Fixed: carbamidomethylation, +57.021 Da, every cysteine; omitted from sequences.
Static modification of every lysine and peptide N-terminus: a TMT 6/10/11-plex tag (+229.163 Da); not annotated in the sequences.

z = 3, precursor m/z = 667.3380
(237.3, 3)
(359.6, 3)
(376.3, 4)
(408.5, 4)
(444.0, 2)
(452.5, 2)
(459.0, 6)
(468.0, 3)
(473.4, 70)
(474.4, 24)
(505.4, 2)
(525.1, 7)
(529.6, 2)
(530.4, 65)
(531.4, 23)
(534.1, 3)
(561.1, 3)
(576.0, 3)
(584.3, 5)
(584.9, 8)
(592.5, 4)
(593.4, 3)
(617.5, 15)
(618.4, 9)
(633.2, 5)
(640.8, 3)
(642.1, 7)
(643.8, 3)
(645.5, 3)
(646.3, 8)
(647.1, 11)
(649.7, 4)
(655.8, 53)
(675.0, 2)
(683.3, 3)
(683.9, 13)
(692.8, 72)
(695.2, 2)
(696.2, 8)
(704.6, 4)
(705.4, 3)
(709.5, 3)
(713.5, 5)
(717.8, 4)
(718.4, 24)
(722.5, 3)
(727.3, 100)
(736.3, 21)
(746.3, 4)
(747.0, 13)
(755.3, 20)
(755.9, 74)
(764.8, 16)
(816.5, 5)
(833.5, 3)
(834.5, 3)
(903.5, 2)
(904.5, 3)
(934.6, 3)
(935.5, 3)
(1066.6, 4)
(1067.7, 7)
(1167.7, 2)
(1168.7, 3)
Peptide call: EQGTGNSYTDTSGPK
Assignment confidence: high
Modifications: only the fixed ones; Chemical formula: C78[13C]8H136N20[15N]2O32; Theoretical neutral mass: 1998.9900 Da; Intensity explained: 59%; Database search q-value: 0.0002; Protein: AF4/FMR2 family member 4 (AFF4, Q9UHB7); Taxon: Homo sapiens; Measured neutral mass: 1998.992 Da; Order not shown by the fragments: E1-T4, G5-S7
Labelled peaks:
376.3	y1
468.0	y7^2
473.4	y2
474.4	y2 13C
530.4	y3
531.4	y3 13C
617.5	y4
645.5	b4
692.8	b11^2
718.4	y5
727.3	b12-H2O^2
736.3	b12^2
755.3	b13-H2O^2
764.8	b13^2
833.5	y6
903.5	b7
934.6	y7
1066.6	b8
1167.7	b9

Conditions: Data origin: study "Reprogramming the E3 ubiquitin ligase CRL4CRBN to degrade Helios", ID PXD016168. The origin of the sample is Homo sapiens. Conditions of this sample: run type: fraction series; strain: Jurkat; material: cells; health: T-cell acute lymphoblastic leukemia cell line; time: 4 hours; tmt channels: vehicle (DMSO) x3, ALV1 1 µM, ALV2 1 µM; fraction: 18. Protein cleavage by trypsin. Instrument: Orbitrap Fusion Lumos (fragmentation by CID). Low-resolution MS/MS; allow 0.5 m/z on fragment masses.